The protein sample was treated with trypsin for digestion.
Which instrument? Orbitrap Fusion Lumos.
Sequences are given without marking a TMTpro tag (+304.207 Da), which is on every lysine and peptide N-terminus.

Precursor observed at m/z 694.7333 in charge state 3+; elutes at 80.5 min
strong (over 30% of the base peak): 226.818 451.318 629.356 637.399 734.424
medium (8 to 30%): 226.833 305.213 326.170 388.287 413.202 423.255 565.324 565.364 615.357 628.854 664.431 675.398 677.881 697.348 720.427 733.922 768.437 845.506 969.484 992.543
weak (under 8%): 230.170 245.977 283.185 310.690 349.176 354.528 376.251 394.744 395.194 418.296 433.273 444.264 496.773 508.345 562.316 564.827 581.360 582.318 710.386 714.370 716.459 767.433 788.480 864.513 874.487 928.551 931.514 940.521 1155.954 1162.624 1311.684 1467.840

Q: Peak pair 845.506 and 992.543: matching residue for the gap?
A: Difference 147.037, in line with methionine (M) with oxidation (residue mass 147.035).

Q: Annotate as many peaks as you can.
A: y3++ at 283.185; tag ion at 305.213; b1+ at 376.251; b2+ at 433.273; y1+ at 451.318; y2+ at 508.345; b3+ at 562.316; y3+ at 565.364; y4+ at 664.431; b4+ at 675.398; b5+ at 788.480; b6+ at 845.506; b7+ at 992.543

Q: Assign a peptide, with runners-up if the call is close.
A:
* AGELIGM(+15.99)VAQQVGGK (prob. 0.99)

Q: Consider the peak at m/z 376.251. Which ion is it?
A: You are looking at b1+ at m/z 376.251, which corresponds to the first residue (A), charge 1+.